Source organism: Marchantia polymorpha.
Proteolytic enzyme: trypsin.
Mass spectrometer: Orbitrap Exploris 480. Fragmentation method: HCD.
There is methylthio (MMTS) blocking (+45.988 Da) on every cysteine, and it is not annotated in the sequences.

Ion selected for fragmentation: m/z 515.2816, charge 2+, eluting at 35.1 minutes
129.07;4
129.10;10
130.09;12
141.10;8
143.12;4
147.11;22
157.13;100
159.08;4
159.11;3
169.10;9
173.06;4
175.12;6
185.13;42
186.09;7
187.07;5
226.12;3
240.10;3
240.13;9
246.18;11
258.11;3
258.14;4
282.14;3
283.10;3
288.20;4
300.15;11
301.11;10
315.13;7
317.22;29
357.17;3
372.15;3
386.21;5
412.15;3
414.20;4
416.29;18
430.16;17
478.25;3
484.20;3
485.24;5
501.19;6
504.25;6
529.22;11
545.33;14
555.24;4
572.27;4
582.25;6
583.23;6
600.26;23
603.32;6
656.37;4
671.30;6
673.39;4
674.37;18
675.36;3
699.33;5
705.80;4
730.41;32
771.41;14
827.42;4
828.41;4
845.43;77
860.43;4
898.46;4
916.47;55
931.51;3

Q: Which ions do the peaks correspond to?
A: 147.11: y1, 246.18: y2, 317.22: y3, 416.29: y4, 545.33: y5, 673.39: y6, 730.41: y7, 845.43: y8, 916.47: y9, 185.13: b2, 300.15: b3, 357.17: b4, 485.24: b5, 129.10: y1-H2O, 130.09: y1-NH3, 656.37: y6-NH3, 827.42: y8-H2O, 828.41: y8-NH3, 898.46: y9-H2O, 282.14: b3-H2O, 157.13: a2, 159.08: int(AD-CO), 173.06: int(DG), 186.09: int(GQ), 187.07: int(AD), 240.10: int(QE-H2O), 258.11: int(QE), 301.11: int(DGQ), 315.13: int(GQE), 372.15: int(ADGQ), 414.20: int(GQEV), 430.16: int(DGQE)

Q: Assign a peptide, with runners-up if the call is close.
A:
1. LADGQEVAVK (99%)

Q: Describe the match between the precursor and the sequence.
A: Theoretical m/z = 515.2824, thus error = -1.5 ppm.

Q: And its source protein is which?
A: non-specific serine/threonine protein kinase (AXG93_402s1230, A0A176WC02), residues 646 to 655 (shared; other genes: 1).